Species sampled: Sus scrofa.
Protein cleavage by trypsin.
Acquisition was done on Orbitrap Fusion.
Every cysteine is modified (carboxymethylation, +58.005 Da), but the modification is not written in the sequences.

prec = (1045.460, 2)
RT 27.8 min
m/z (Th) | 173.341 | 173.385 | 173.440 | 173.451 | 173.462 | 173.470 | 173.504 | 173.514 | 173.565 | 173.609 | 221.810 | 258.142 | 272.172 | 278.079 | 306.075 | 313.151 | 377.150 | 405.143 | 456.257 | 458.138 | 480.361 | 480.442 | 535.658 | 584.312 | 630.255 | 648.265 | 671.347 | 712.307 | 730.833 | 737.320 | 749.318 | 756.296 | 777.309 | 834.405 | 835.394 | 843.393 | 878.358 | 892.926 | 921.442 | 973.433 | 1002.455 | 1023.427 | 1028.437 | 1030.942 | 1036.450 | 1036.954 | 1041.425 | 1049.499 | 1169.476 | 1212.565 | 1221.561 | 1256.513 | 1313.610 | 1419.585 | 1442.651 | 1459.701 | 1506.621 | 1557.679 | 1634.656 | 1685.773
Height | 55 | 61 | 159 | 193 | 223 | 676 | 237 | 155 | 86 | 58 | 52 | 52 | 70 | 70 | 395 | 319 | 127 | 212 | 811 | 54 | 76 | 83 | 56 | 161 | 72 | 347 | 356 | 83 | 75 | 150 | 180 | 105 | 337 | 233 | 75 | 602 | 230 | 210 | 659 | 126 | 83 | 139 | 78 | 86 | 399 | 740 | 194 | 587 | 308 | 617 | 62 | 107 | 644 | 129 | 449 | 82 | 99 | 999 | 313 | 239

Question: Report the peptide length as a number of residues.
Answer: Length: 18 residues.

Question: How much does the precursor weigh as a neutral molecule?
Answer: 2088.905 Da. Working: subtract the proton mass 1.00728 from the m/z, then multiply by 2.

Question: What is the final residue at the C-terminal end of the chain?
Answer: The residue is arginine (R).

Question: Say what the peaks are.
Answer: {"272.172": "y2", "456.257": "y4", "584.312": "y5", "671.347": "y6", "834.405": "y7", "921.442": "y8", "1049.499": "y9", "1212.565": "y10", "1313.610": "y11", "1442.651": "y12", "1557.679": "y13", "1685.773": "y14", "843.393": "y14²⁺", "892.926": "y15²⁺", "973.433": "y16²⁺", "306.075": "b3", "405.143": "b4", "648.265": "b6", "777.309": "b7", "878.358": "b8", "1041.425": "b9", "1169.476": "b10", "1256.513": "b11", "1419.585": "b12", "1634.656": "b14", "630.255": "b6-H2O", "278.079": "a3", "377.150": "a4", "749.318": "a7", "1036.450": "precursor-H2O²⁺", "1036.954": "precursor-NH3²⁺", "313.151": "SQP internal"}

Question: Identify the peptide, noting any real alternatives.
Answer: SGCVKDETYQSYSQPSPR (prob. 0.99)

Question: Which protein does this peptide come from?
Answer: Scavenger receptor cysteine-rich domain-containing protein DMBT1 (DMBT1, Q4A3R3), residues 1058 to 1075; it is shared, with other genes numbering 23.

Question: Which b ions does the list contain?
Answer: b3, b4, b6, b7, b8, b9, b10, b11, b12 and b14.

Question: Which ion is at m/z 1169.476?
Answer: The signal at m/z 1169.476 corresponds to b10, namely the first 10 residues (SGCVKDETYQ), charge 1+.

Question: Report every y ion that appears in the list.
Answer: y2, y4, y5, y6, y7, y8, y9, y10, y11, y12, y13, y14, y15 and y16.